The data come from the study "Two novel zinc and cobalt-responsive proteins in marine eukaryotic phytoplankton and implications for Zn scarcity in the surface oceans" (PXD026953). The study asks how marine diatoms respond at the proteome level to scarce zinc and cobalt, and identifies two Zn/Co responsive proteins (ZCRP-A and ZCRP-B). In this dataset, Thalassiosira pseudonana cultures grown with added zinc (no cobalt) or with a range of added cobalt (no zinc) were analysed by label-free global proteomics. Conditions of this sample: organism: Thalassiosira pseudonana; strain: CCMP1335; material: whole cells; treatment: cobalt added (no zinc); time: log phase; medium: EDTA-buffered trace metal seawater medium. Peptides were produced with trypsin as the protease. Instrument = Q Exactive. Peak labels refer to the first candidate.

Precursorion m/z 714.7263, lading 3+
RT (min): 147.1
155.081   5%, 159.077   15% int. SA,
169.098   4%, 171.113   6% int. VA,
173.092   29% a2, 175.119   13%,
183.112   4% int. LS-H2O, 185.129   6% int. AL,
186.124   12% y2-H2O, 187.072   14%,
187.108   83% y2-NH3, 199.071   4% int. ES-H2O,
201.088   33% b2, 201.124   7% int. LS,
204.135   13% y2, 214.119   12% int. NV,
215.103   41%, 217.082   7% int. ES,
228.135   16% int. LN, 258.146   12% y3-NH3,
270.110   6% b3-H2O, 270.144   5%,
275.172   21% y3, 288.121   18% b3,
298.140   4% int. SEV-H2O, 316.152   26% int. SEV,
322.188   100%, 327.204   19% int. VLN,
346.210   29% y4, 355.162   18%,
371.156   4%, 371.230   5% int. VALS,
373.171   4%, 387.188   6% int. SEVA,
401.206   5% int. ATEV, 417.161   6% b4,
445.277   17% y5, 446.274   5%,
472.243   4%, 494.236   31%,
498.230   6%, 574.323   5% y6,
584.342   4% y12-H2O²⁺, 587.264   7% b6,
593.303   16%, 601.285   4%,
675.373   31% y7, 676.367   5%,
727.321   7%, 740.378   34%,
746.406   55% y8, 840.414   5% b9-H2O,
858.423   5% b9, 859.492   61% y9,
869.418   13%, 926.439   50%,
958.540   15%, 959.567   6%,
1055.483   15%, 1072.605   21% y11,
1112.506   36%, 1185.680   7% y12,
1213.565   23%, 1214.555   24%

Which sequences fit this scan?
AESEVALSAVLNVIATEVAAGK 99%

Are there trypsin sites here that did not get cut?
Zero missed sites.

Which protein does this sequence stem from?
Uncharacterized protein (THAPSDRAFT_bd258, B8LEE8, Thalassiosira pseudonana), residues 17 to 38.

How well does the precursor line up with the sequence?
The error is -0.4 ppm, given a calculated m/z of 714.7266.